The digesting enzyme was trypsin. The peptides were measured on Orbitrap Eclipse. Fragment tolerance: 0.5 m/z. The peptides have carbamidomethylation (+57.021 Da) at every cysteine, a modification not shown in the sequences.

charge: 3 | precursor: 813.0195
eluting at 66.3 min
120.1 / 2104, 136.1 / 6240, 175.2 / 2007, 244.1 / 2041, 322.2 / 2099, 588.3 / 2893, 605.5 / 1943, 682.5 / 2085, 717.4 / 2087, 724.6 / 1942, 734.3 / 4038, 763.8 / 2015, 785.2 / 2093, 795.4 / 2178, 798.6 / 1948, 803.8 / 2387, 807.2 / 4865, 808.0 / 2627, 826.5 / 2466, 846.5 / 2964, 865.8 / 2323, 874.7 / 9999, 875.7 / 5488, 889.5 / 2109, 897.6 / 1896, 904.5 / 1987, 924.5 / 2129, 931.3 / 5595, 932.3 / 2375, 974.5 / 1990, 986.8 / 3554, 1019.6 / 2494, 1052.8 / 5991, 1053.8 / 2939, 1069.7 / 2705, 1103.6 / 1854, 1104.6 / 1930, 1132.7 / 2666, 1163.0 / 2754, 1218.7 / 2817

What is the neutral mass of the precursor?
With 1.00728 as the proton mass, (m/z − 1.00728) × 3 = 2436.037 Da.

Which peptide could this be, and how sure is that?
LGYDQLGDEDLDEQEEHEFR
Assignment confidence: firm, 99%

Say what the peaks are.
m/z 874.7: y14^2
m/z 136.1: Imm-Y
m/z 1052.8: y17^2
m/z 931.3: y15^2
m/z 807.2: parent-H2O^3
m/z 846.5: y6
m/z 588.3: y4
m/z 1218.7: y9
m/z 120.1: Imm-F
m/z 322.2: y2
m/z 717.4: y5
m/z 175.2: y1
m/z 974.5: y7
m/z 1103.6: y8

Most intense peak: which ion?
The signal at m/z 874.7 corresponds to y14^2, namely the last 14 residues (GDEDLDEQEEHEFR), charge 2+.